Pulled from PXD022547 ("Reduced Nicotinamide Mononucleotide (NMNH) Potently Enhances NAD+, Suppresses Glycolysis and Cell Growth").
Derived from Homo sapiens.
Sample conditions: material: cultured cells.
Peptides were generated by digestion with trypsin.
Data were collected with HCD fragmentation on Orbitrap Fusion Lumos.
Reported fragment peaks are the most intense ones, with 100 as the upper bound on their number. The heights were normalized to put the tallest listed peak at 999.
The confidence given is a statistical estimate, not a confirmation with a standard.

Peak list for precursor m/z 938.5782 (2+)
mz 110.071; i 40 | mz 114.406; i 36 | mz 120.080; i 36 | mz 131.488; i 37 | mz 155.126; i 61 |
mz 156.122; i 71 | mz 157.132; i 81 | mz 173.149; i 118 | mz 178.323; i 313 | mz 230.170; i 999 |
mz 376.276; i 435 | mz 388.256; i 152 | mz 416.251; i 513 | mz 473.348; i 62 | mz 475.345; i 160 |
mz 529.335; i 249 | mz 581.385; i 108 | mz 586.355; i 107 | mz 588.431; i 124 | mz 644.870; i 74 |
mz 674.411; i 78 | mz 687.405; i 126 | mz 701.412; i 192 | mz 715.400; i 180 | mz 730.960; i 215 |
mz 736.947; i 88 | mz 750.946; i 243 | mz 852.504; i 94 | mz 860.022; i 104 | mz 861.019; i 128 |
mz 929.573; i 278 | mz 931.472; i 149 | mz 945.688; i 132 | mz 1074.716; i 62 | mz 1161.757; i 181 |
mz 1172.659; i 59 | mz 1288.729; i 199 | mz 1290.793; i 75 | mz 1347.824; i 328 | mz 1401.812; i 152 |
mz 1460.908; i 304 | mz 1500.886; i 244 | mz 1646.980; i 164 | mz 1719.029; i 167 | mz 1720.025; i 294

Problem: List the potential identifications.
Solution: [TMT6plex]-WLGESEK[TMT6plex]LVK[TMT6plex], probability 0.99

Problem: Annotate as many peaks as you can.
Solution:
tag ion	230.170
y1	376.276
a1	388.256
b1	416.251
y2	475.345
b2	529.335
y6 2+	581.385
b3	586.355
y3	588.431
b7 2+	644.870
y8 2+	674.411
a4	687.405
b8 2+	701.412
b4	715.400
y9 2+	730.960
b9 2+	750.946
precursor-H2O 2+	929.573
b6	931.472
y4	945.688
y6	1161.757
b7	1288.729
y7	1290.793
y8	1347.824
b8	1401.812
y9	1460.908
b9	1500.886